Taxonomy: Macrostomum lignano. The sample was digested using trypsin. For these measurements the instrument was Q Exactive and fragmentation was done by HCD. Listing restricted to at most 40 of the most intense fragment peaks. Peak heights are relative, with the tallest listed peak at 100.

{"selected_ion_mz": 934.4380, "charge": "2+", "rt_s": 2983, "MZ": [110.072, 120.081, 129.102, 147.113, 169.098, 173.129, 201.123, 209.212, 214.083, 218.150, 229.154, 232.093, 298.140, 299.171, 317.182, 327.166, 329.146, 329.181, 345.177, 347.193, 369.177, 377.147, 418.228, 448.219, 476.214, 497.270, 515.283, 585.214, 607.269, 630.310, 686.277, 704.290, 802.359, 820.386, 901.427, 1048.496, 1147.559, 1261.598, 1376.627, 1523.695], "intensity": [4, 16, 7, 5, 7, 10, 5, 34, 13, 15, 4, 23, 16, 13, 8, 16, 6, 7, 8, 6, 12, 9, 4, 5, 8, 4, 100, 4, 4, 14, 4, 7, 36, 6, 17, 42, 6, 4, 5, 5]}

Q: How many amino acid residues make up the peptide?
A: The peptide is 18 residues long.

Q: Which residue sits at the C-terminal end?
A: Residue: lysine (K).

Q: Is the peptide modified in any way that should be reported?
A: No.

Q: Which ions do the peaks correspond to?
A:
- y1+, 147.113
- y2+, 218.150
- y3+, 347.193
- y4+, 418.228
- y5+, 515.283
- y6+, 630.310
- y8+, 802.359
- y9+, 901.427
- y10+, 1048.496
- y11+, 1147.559
- y12+, 1261.598
- y13+, 1376.627
- y14+, 1523.695
- b3+, 232.093
- b4+, 345.177
- b6+, 607.269
- b8+, 820.386
- y1-H2O+, 129.102
- y2-NH3+, 201.123
- y3-H2O+, 329.181
- y5-H2O+, 497.270
- b3-H2O+, 214.083
- b4-H2O+, 327.166
- b7-NH3+, 704.290
- a4+, 317.182
- internal PA, 169.098
- internal PAE, 298.140
- internal DNV, 329.146
- internal PAEA, 369.177
- internal FDN, 377.147
- internal FDNV, 476.214
- immonium F, 120.081

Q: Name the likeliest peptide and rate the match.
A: SGSIFDNVFVGDDPAEAK [99%]

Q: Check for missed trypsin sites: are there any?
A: No missed sites.

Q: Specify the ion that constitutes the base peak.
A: Peak at m/z 515.283, assigned y5+: the last 5 residues (PAEAK), charge 1+.

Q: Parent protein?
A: Calreticulin (BOX15_Mlig004264g3, A0A267FN87), residues 322 to 339.